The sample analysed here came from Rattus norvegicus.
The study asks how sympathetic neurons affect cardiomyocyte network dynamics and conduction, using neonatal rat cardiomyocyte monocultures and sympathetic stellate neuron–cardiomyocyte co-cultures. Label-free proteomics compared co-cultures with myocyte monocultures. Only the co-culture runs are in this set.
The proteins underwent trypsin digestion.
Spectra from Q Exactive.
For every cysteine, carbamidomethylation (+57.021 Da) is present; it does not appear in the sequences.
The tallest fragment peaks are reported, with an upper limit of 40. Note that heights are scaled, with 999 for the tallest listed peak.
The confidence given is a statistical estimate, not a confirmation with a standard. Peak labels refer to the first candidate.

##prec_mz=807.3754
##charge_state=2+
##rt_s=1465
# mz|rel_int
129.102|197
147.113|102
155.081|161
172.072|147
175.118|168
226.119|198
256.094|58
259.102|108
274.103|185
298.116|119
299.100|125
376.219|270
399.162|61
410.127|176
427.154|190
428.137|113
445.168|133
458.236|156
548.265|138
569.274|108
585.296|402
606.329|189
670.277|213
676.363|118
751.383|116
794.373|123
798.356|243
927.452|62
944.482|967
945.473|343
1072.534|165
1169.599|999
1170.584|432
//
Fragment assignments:
147.113  y1
376.219  y4
548.265  y6
676.363  y7
944.482  y10
1072.534  y12
1169.599  y13
585.296  y13^2
172.072  b2
259.102  b3
445.168  b5
670.277  b8
129.102  y1-H2O
927.452  y10-NH3
298.116  b4-H2O
299.100  b4-NH3
427.154  b5-H2O
428.137  b5-NH3
155.081  int. PG
226.119  int. PGA
256.094  int. SGE-H2O
274.103  int. SGE
Possible peptides:
  GNSGEPGAPGNKGDTGAK: 99%
Molecular formula: C64H104N22O27
Calculated monoisotopic mass: 1612.7441 Da
Mass error: -4.9 ppm
Share of listed intensity explained: 71%
Bonds covered: 9 of 17
Protein: Collagen alpha-1(I) chain (Col1a1, P02454)
Organism: Rattus norvegicus
Precursor neutral mass: 1612.736 Da
Order not fixed by the main ion series: G1-N2, G4-E5, G7-A8, P9-N11, G13-D14, T15-A17